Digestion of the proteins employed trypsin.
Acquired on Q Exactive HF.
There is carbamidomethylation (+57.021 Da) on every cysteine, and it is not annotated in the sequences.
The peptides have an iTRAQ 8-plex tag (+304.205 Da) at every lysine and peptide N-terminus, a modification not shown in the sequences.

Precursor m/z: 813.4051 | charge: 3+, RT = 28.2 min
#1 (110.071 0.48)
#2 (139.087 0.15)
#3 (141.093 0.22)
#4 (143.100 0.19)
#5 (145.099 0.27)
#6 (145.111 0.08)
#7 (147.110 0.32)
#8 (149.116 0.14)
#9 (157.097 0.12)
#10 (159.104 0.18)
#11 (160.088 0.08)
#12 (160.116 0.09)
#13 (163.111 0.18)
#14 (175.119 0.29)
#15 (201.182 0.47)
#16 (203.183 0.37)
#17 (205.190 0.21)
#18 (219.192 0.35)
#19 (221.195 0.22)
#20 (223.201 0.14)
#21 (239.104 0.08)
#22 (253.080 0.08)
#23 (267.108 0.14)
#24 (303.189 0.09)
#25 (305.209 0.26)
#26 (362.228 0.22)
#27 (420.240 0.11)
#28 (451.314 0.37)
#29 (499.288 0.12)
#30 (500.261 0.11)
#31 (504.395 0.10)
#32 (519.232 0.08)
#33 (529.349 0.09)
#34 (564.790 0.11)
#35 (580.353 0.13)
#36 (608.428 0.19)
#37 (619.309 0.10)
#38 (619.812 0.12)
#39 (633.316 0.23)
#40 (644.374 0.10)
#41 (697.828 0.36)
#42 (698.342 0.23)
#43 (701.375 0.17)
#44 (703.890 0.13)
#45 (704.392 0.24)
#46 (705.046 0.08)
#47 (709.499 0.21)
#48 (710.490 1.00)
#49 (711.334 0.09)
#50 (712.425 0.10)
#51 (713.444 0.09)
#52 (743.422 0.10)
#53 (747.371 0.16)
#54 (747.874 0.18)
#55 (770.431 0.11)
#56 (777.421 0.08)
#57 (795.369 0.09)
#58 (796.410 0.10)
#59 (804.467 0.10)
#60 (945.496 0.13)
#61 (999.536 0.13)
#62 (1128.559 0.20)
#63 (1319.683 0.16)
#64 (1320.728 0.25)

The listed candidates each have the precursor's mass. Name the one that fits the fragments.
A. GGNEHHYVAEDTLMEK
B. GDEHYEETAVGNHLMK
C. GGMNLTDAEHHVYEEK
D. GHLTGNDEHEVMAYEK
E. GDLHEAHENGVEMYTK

Best fit: D
Count the b and y ions that match: 3 for A, 2 for B, 4 for C, 14 for D and 2 for E.

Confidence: high
Peak labels:
ion	m/z
y1+	451.314
y2+	580.353
y3+	743.422
y5+	945.496
b1+	362.228
b2+	499.288
b5+	770.431
b7+	999.536
b7++	500.261
b8+	1128.559
b8++	564.790
b9++	633.316
b10++	697.828
b11++	747.371
immonium H	110.071
whole tag	305.209
b11++ iso1	747.874